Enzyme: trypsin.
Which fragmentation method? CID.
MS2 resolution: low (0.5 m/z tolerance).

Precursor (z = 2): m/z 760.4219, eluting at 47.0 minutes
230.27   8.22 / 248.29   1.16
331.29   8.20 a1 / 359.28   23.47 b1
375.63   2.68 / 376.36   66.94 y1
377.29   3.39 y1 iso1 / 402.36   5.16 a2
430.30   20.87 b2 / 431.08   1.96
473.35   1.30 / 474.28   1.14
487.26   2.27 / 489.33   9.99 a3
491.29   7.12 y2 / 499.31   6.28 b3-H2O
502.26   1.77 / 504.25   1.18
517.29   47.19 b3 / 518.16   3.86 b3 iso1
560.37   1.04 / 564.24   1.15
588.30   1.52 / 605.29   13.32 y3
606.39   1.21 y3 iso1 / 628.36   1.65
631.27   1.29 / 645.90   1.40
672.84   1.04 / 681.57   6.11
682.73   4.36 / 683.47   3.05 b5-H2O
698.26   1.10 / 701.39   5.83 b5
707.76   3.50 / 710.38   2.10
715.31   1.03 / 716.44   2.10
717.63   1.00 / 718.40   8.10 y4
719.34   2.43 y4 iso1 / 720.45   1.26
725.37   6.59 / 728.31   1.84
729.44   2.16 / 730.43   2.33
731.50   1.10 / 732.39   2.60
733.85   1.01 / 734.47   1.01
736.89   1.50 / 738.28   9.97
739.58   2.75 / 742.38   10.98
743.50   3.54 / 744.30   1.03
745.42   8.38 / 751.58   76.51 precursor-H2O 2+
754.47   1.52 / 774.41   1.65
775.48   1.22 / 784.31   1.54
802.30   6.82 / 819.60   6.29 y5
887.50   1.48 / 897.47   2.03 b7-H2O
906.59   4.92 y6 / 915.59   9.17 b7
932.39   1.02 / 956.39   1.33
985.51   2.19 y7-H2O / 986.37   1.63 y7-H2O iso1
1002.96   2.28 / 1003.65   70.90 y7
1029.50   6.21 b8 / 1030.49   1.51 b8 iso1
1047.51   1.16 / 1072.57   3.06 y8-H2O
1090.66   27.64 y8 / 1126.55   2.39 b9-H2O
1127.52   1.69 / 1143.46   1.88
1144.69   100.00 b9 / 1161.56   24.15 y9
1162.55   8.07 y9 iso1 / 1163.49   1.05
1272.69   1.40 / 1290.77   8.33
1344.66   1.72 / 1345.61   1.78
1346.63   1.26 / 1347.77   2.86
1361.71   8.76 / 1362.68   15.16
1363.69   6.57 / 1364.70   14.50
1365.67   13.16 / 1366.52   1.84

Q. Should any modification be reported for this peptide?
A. Yes. To be listed: a TMT 6/10/11-plex tag on the N-terminus and a TMT 6/10/11-plex tag on K10.

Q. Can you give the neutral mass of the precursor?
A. 1518.829 Da [(m/z − 1.00728) × 2].

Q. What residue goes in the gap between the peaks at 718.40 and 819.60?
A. Gap: 101.20 | Match: threonine (T) | Residue mass: 101.05

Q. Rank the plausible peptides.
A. {"[+229.1629]-EASPSTLNDK[+229.1629]": "99%"}